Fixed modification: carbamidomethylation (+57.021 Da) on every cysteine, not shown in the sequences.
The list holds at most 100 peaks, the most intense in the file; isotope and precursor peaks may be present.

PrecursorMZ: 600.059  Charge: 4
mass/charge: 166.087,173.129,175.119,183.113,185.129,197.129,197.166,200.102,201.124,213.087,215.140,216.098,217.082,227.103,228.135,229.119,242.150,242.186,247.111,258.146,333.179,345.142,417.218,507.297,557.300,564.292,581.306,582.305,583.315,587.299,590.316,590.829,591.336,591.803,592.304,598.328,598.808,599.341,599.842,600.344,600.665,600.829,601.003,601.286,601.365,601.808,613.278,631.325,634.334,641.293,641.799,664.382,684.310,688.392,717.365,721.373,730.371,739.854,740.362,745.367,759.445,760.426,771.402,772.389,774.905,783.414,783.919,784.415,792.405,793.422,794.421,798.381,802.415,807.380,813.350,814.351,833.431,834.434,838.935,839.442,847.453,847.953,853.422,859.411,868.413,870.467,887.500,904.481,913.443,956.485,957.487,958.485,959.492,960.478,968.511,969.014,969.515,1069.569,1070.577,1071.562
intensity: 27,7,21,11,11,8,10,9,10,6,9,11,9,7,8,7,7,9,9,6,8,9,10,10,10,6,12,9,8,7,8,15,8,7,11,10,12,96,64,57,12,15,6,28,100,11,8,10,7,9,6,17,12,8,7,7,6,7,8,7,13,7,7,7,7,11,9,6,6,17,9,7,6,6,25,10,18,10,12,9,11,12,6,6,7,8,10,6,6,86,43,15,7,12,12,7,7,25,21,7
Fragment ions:
mz,ion
183.113,b2-CH4SO
247.111,b2
333.179,y3
598.328,y10 2+
774.905,y13-NH3 2+
783.414,y13 2+
783.919,y13 2+ isotope
784.415,y13 2+ 2nd isotope
798.381,b13 2+
802.415,y7
838.935,y14-NH3 2+
839.442,y14-NH3 2+ isotope
847.453,y14 2+
847.953,y14 2+ isotope
853.422,b14-H2O 2+
968.511,y16 2+
969.014,y16 2+ isotope
969.515,y16 2+ 2nd isotope
Possible sequences:
1. VM[+15.9949]SQEIQEQLHKQQEVIADK | 90%
Mods: oxidation on M2; Elemental formula: C101H169N29O36S; Monoisotopic mass: 2396.2006 Da; Share of listed intensity explained: 11%; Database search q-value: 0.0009; Neutral mass: 2396.207 Da

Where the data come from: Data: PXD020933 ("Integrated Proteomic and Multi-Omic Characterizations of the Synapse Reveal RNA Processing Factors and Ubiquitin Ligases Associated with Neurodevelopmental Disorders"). Species in the dataset: Homo sapiens and Mus musculus. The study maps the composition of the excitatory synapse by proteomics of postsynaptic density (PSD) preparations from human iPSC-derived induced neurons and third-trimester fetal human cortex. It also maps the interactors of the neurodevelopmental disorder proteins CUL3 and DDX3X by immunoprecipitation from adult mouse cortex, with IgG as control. Experimental condition: strain: hiPSC-derived induced neurons; material: induced neurons; time: 3 weeks; extract: postsynaptic density fraction. The protease here was trypsin. The measurements used Q Exactive as the mass spectrometer and HCD for fragmentation.